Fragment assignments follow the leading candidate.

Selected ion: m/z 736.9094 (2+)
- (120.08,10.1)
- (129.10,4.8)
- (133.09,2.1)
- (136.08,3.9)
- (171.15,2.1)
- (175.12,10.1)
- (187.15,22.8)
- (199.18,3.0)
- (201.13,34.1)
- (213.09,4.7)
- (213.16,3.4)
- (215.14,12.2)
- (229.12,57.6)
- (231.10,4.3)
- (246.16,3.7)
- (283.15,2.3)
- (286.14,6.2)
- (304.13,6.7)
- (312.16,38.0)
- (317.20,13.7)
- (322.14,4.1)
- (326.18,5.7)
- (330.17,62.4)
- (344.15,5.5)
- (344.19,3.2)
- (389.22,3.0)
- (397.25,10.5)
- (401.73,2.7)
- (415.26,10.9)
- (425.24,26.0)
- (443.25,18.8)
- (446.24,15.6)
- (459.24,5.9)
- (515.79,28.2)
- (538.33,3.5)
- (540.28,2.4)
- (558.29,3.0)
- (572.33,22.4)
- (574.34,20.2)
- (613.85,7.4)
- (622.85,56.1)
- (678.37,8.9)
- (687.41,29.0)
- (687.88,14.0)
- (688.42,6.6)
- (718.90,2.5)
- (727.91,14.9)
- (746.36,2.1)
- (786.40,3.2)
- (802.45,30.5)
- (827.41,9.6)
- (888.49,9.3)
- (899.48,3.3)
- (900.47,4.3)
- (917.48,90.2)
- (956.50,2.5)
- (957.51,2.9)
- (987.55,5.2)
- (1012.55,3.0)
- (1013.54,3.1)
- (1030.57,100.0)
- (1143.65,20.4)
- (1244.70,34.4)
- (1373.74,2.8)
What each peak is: 129.10 y1-H2O; 201.13 b2; 312.16 b3-H2O; 330.17 b3; 415.26 a4; 425.24 b4-H2O; 443.25 b4; 459.24 y8++; 515.79 y9++; 538.33 b5-H2O; 572.33 y10++; 727.91 p-H2O++; 899.48 y8-H2O; 917.48 y8; 1012.55 y9-H2O; 1013.54 y9-NH3; 1030.57 y9; 1143.65 y10
Peptide candidates:
1. SLELIQNKEPSSK (fairly confident, 90%)
PTMs: none
Chemical formula: C63H109N17O23
Matched intensity: 51%
Backbone bonds with an ion: 4 of 12
From protein: Ubiquitin carboxyl-terminal hydrolase 49 (USP49, Q70CQ1)
Protein positions: 341-353
Neutral mass: 1471.804 Da
Residues whose order the peaks leave open: S1-L2, Q6-K13

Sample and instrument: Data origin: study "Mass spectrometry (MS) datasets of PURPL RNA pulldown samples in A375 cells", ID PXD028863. The origin of the sample is Homo sapiens. Experimental condition: strain: A375; material: cell lysate; treatment: RNA pulldown bait PURPL RNA; extract: RNA pulldown, in-gel trypsin digest. Digested with trypsin. Spectra from Orbitrap Fusion, fragmentation method HCD.